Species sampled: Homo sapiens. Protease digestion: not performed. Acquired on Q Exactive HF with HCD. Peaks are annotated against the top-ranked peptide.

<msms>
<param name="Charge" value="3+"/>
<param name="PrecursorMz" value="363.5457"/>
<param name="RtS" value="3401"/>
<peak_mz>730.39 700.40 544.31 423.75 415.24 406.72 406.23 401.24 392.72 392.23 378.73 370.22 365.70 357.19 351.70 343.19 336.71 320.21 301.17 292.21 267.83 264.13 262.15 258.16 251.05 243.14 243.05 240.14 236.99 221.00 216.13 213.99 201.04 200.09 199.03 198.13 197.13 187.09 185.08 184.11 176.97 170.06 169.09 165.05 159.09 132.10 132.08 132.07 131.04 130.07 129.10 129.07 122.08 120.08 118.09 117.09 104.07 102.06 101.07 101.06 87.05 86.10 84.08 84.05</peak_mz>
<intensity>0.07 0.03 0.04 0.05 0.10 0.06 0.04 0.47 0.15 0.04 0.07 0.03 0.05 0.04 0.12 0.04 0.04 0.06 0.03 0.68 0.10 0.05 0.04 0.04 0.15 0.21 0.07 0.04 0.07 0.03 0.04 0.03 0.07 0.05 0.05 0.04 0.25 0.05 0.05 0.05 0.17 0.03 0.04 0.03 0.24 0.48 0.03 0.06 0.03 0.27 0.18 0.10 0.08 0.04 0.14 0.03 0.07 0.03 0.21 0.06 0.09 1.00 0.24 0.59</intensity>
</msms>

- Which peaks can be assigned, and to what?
  132.10: y1, 544.31: b5, 730.39: b6, 365.70: b6 2+, 415.24: b7 2+, 243.14: y2-NH3, 240.14: b2-H2O, 357.19: b6-NH3 2+, 406.23: b7-H2O 2+, 406.72: b7-NH3 2+, 84.05: imm E-H2O, 84.08: imm K-NH3, 86.10: imm L/I, 101.07: imm Q, 102.06: imm E, 159.09: imm W

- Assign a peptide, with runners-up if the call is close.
  KEKGTWVQL
Estimated probability: 0.99

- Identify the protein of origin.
  Large ribosomal subunit protein eL21 (RPL21, P46778), residues 120 to 128.

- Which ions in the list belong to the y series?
  y1.